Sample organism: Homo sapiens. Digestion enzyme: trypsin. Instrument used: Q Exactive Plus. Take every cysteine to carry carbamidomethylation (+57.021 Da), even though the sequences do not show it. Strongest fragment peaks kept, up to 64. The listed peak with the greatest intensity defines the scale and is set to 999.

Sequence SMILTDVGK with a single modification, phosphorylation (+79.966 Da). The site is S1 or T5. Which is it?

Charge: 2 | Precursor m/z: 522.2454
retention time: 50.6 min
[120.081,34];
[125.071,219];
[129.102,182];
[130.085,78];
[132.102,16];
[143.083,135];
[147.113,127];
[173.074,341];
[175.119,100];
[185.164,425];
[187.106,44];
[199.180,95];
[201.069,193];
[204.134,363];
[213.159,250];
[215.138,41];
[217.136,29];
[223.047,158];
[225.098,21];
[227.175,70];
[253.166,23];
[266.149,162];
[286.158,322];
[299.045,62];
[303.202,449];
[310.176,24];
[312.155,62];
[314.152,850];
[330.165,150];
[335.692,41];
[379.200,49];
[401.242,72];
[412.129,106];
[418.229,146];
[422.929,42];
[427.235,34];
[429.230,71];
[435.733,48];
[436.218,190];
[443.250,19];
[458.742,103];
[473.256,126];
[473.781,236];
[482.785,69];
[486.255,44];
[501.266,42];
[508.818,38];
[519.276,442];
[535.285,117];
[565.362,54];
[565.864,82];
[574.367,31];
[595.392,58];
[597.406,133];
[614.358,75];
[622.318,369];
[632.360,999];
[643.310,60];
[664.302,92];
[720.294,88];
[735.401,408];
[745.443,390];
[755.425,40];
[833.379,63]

Agreement with y5 at 519.276, y6 at 632.360 and y7 at 745.443 is found for S1 but not for T5. The position is S1, as in S(ph)MILTDVGK.

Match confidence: 99%
Annotated peaks: 147.113: y1 +K | 204.134: y2 +G | 303.202: y3 +V | 418.229: y4 +D | 519.276: y5 +T | 632.360: y6 +L | 745.443: y7 +I | 299.045: b2 +S(ph)M | 412.129: b3 +I | 129.102: y1-H2O | 130.085: y1-NH3 | 187.106: y2-NH3 | 501.266: y5-H2O | 201.069: b2-H3PO4 | 314.152: b3-H3PO4 | 427.235: b4-H3PO4 | 643.310: b6-H3PO4 | 473.256: precursor-H3PO4 2+ | 199.180: internal-IL-CO | 215.138: internal-LT | 227.175: internal-IL | 312.155: internal-LTD-H2O | 330.165: internal-LTD | 429.230: internal-LTDV | 443.250: internal-ILTD